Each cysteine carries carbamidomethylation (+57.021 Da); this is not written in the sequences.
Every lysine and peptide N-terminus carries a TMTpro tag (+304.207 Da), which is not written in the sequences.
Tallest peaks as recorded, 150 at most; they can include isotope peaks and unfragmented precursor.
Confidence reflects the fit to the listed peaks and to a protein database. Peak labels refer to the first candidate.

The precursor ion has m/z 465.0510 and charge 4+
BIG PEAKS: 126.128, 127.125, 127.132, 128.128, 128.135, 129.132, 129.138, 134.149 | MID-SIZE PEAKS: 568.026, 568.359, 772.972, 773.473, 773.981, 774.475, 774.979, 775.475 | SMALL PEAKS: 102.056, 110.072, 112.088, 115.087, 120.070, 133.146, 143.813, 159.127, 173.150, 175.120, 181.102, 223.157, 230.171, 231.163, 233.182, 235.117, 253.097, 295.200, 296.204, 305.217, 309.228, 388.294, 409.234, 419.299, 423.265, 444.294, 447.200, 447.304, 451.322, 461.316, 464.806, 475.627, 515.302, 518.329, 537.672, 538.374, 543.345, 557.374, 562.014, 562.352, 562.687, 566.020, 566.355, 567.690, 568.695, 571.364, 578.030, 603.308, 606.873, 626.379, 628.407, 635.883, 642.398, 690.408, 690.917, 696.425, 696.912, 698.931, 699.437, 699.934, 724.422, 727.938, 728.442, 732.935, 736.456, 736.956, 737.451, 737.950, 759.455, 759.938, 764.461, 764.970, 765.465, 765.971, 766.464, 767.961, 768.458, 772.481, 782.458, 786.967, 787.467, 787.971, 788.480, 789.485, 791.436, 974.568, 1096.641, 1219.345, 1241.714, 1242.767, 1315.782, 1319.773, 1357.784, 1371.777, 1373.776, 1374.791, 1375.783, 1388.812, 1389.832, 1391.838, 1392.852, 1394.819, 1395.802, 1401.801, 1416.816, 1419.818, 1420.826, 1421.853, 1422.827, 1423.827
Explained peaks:
451.322 → y1
571.364 → y4++
606.873 → y5++
642.398 → y6++
698.931 → y7++
461.316 → b1
231.163 → b1++
423.265 → b5++
974.568 → b6
562.352 → y4-H2O++
557.374 → b2-NH3
628.407 → b3-NH3
699.437 → b4-NH3
1389.832 → b7-NH3
102.056 → immonium E
112.088 → immonium R-NH3
305.217 → whole tag
126.128 → reporter
127.125 → reporter
127.132 → reporter
128.128 → reporter
128.135 → reporter
129.132 → reporter
129.138 → reporter
133.146 → reporter
134.149 → reporter
Peptide call: RIAAEEKK
Match probability: 90%
Modified residues: only the fixed ones; Calculated mass: 1856.1665 Da; Precursor mass error: +4.5 ppm; Bonds covered: 7 of 7; Protein: ATP synthase F(0) complex subunit e, mitochondrial (Atp5me, Q06185); Protein positions: 42-49; Species: Mus musculus

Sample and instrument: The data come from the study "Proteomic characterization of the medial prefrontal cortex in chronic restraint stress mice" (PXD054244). The sample was sourced from Mus musculus. Recorded for this sample: material: medial prefrontal cortex. Proteolysis: trypsin. The data come from Orbitrap Fusion Lumos.